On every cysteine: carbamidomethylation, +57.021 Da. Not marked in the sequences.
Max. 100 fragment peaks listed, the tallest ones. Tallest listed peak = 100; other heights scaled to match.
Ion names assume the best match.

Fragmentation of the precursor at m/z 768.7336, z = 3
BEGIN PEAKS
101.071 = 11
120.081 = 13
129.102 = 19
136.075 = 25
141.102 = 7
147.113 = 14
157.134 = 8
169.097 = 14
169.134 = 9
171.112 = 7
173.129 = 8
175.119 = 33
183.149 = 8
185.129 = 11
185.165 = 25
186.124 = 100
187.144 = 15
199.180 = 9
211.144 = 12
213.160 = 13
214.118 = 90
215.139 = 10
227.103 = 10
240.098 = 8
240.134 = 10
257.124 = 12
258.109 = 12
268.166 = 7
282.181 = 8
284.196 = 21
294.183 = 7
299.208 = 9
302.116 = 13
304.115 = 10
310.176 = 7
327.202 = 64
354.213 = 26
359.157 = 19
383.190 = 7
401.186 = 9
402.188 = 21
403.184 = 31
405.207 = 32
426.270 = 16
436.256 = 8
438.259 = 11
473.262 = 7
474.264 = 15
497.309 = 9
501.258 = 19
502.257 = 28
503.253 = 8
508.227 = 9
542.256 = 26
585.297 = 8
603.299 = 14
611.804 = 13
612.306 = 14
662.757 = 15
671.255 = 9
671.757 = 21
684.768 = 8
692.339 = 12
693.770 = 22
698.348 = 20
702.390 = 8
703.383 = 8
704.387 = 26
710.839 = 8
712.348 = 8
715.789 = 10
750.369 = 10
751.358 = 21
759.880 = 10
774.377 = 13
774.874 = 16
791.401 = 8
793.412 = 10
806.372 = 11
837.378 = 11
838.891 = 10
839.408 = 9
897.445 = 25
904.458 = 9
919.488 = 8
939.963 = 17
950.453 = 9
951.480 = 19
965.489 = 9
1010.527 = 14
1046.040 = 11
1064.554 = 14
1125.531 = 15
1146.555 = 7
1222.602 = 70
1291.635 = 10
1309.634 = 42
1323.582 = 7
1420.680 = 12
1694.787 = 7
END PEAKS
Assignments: 101.071 Imm-Q | 129.102 y1-H2O | 147.113 y1 | 157.134 internal AI-CO | 171.112 internal VA | 185.129 internal AI | 185.165 internal VL-CO | 186.124 a2 | 213.160 internal VL | 214.118 b2 | 240.098 internal EQ-H2O | 257.124 internal QQ | 258.109 internal EQ | 284.196 internal LVA | 299.208 a3 | 310.176 b3-NH3 | 327.202 b3 | 426.270 b4 | 497.309 b5 | 542.256 y4 | 603.299 y11-NH3^2 | 611.804 y11^2 | 612.306 y11^2+i | 698.348 y6 | 710.839 y13-NH3^2 | 774.377 y14-H2O^2 | 774.874 y14-NH3^2 | 838.891 y15-H2O^2 | 897.445 y8 | 939.963 y17^2 | 1010.527 y9 | 1046.040 y19^2 | 1222.602 y11 | 1291.635 y12-H2O | 1309.634 y12 | 1420.680 y13-NH3 | 1694.787 y15
Plausible peptides:
#1 NVLVAIEQQSPDIAQGVHEEK, 99%
Modifications: none; Formula: C99H162N28O35; Error: +1.4 ppm; Bond coverage: 12 of 20; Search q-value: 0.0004; Peptide ends: one end was not made by the enzyme

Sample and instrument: Cleaved with trypsin. The data were collected using HCD fragmentation.